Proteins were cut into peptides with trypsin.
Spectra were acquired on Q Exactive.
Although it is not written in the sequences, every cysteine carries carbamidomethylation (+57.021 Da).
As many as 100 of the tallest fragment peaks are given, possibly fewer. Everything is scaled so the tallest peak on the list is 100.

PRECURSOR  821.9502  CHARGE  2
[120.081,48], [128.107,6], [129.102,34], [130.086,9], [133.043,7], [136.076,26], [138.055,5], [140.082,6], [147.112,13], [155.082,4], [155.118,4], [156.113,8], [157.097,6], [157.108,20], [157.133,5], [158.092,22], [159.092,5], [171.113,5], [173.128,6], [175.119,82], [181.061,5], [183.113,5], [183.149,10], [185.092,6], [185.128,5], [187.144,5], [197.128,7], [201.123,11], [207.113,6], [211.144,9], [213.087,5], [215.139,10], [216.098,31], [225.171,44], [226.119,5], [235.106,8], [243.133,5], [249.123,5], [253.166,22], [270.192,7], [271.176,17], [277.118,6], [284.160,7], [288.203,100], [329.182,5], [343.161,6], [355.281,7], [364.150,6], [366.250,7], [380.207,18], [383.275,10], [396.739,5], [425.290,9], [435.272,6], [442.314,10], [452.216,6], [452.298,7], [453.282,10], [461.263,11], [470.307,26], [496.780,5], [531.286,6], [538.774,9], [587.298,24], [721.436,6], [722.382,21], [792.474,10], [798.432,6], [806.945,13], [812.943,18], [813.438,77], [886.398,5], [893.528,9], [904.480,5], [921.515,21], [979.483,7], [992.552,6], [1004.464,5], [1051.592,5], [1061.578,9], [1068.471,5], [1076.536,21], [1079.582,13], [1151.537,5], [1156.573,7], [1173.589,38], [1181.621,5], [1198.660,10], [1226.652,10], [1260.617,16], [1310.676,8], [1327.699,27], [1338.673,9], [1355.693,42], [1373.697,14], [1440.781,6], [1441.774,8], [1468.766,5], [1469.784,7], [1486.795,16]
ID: RLLSPPGAEASFELR (0.99)
Mods: none | Elemental formula: C73H119N21O22 | Precursor error: +1.2 ppm | Matched intensity: 72% | Cleavages seen: 14 of 14 | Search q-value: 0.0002 | Neutral mass: 1641.886 Da
Annotated peaks: y2 = 288.203 | y1 = 175.119 | prec-17^2+ = 813.438 | imm F = 120.081 | b13 = 1355.693 | y11 = 1173.589 | a13 = 1327.699 | b4 = 470.307 | y11^2+ = 587.298 | b2-17 = 253.166 | y1-17 = 158.092 | b9 = 921.515 | y6 = 722.382 | y10 = 1076.536 | y1-18 = 157.108 | prec-18^2+ = 812.943 | y2-17 = 271.176 | y12 = 1260.617 | y14 = 1486.795 | y13 = 1373.697 | b11 = 1079.582 | int LS = 201.123 | b9^2+ = 461.263 | b4-17 = 453.282 | int EL-28 = 215.139 | b12 = 1226.652 | b8 = 792.474 | a12 = 1198.660 | a4 = 442.314 | b3 = 383.275 | y10^2+ = 538.774 | b13-17 = 1338.673 | b11-18 = 1061.578 | int SF = 235.106 | a14 isotope = 1441.774 | a3 = 355.281 | b4-18 = 452.298 | b2 = 270.192 | y9 = 979.483 | b3-17 = 366.250 | b10 = 992.552 | b7 = 721.436 | a14 = 1440.781 | int SF-28 = 207.113 | int LS-28 = 173.128 | int PPGAE = 452.216 | b11-18^2+ = 531.286 | int FE = 277.118 | int SP = 185.092 | int SP-28 = 157.097 | int SFE = 364.150 | b9-17 = 904.480 | int PGA = 226.119 | int LS-18 = 183.113 | a11 = 1051.592 | int FE-28 = 249.123 | b14 = 1468.766 | b8^2+ = 396.739 | int EL = 243.133 | b10^2+ = 496.780 | int PG = 155.082